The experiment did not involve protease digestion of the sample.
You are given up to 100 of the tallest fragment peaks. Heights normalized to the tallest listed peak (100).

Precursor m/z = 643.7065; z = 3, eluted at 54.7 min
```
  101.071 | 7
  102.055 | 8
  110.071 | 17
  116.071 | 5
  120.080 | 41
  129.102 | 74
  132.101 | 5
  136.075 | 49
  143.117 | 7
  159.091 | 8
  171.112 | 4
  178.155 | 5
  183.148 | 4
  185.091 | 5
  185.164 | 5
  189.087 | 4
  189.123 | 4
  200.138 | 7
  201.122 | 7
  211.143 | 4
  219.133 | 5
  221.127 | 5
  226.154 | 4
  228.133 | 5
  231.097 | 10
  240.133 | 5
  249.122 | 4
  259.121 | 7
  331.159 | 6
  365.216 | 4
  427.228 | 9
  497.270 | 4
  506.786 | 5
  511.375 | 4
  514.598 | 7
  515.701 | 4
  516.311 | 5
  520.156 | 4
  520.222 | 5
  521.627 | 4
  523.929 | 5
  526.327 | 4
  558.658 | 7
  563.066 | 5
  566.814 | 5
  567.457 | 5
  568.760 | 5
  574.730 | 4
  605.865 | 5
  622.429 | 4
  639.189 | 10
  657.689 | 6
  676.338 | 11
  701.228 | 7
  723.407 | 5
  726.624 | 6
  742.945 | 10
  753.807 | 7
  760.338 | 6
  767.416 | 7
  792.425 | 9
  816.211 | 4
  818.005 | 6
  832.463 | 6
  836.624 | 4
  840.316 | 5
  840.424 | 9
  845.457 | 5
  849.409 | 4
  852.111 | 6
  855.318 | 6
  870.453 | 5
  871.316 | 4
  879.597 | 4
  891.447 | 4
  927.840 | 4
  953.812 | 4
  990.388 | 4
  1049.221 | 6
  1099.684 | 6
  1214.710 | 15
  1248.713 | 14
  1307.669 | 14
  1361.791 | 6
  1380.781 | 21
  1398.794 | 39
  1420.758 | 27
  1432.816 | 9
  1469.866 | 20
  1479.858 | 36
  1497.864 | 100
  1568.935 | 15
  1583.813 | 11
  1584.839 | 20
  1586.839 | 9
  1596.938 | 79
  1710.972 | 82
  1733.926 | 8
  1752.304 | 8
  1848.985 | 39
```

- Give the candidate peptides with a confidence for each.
  IPVKALKYSVDPSVVNIS
Est. probability: 99%

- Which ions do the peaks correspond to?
  136.075 (imm Y), 183.148 (a2), 185.091 (internal PS), 200.138 (internal KA), 201.122 (y2-H2O), 211.143 (b2), 219.133 (y2), 228.133 (internal NI), 497.270 (internal PSVVN), 622.429 (b6), 1099.684 (b10), 1214.710 (b11), 1307.669 (y12), 1380.781 (b13-H2O), 1398.794 (b13), 1420.758 (y13), 1469.866 (a14), 1479.858 (b14-H2O), 1497.864 (b14), 1568.935 (a15), 1596.938 (b15), 1710.972 (b16)

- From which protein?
  Anion exchange protein (SLC4A7, A0A3Q1MXN1), residues 1184 to 1201.

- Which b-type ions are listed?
  b2, b6, b10, b11, b13, b14, b15 and b16.

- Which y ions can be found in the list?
  y2, y12 and y13.

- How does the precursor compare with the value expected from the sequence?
  The computed m/z is 643.7067; the error is therefore -0.3 ppm.